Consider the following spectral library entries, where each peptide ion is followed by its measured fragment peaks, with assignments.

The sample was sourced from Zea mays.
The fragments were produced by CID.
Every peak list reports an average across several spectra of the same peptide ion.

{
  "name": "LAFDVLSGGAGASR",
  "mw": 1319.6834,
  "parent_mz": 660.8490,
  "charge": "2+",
  "mz": [263.097,328.178,332.191,334.132,362.164,390.199,399.217,405.209,429.243,433.199,447.215,461.239,475.243,501.264,512.299,518.285,519.259,520.253,528.276,537.262,546.283,560.299,562.276,565.289,568.779,575.280,614.347,615.299,631.370,633.313,644.308,645.290,651.333,651.834,728.382,746.399,758.379,775.394,860.429,874.460,876.467,891.410,988.453,989.487,1136.552,1207.593,1209.596],
  "intensity": [0.03,0.04,0.04,0.09,0.09,0.06,0.04,0.08,0.02,0.09,0.26,0.04,0.05,0.04,0.05,0.21,0.04,0.03,0.04,0.03,0.28,0.04,0.03,0.03,0.08,0.45,0.02,0.03,0.05,0.03,0.02,0.03,0.02,0.04,0.04,0.05,0.02,1.00,0.03,0.32,0.04,0.03,0.03,0.33,0.11,0.04,0.02],
  "ann": ["internal FD","internal DVL","b3+","internal AFD","internal FDV","y4+","","","","internal AFDV","b4+","y5+","internal FDVL","","","a5+","","","b5-H2O+","","b5+","","","","y12++","y7+","","","","","y8-H2O+","y8-NH3+","","p-H2O++","b7-H2O+","b7+","","y9+","b9+","y10+","","","","y11+","y12+","y13+",""]
}
Assignment confidence: confident